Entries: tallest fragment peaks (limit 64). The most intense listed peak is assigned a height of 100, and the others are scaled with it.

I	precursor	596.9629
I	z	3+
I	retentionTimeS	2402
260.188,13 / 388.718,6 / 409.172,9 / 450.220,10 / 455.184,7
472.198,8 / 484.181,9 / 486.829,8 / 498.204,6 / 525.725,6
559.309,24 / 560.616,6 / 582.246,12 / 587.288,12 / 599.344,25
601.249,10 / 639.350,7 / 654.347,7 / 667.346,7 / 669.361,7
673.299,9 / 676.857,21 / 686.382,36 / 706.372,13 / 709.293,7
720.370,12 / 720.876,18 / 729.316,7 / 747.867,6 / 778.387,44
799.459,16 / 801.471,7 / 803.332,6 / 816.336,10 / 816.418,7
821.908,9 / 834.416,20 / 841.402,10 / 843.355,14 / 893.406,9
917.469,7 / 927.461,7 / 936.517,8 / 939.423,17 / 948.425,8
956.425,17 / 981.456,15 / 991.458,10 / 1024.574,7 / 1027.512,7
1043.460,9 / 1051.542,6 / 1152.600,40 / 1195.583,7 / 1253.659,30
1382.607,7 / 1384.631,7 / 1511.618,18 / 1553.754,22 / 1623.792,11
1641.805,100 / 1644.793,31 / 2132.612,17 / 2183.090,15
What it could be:
  FSDSVTTDHISPAGNIK | 99%
Mods: none; Chemical formula: C77H121N21O28; Precursor mass error: -1.2 ppm; Matched intensity: 37%; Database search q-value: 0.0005; Measured neutral mass: 1787.867 Da
What each peak is: 599.344: y6; 686.382: y7; 799.459: y8; 936.517: y9; 1051.542: y10; 1152.600: y11; 1253.659: y12; 676.857: y13++; 720.370: y14++; 1641.805: y16; 669.361: y7-NH3; 1623.792: y16-H2O; 455.184: int(TTDH); 720.876: y14++ isotope

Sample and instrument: Digestion: trypsin. The spectra were recorded on timsTOF Pro.